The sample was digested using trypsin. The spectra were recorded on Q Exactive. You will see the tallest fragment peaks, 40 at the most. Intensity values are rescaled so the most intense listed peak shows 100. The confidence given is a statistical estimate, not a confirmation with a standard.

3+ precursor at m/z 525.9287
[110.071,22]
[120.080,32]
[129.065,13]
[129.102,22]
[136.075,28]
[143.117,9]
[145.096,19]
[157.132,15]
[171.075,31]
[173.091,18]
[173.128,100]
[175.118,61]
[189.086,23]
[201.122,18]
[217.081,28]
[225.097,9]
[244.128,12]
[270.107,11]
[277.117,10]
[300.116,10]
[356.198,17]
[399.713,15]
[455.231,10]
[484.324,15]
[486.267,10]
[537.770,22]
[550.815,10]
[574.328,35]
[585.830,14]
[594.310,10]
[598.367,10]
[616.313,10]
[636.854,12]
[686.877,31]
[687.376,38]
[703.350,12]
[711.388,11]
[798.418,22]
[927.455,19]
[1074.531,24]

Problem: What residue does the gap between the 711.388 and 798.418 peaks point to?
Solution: Taking the difference yields 87.030, in agreement with serine (S), residue mass 87.032.

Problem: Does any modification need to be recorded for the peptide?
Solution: No modification to report.

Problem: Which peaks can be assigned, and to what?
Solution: y1 = 175.118, y5 = 574.328, y6 = 711.388, y6^2 = 356.198, y7 = 798.418, y7^2 = 399.713, y8 = 927.455, y9 = 1074.531, y9^2 = 537.770, y10^2 = 594.310, b2 = 217.081, y8-H2O^2 = 455.231, b3-H2O = 300.116, a2 = 189.086, TA-CO internal = 145.096, TA internal = 173.091, SH internal = 225.097, FE internal = 277.117, immonium H = 110.071, immonium F = 120.080

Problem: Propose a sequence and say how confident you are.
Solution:
1. TDTAIFESHGQTIR (99%)

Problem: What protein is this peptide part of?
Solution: Uncharacterized protein (NITMOv2_1173, A0A0K2G9R6), residues 172 to 185.

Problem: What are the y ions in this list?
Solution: y1, y5, y6, y7, y8, y9 and y10.

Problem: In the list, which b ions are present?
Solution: b2.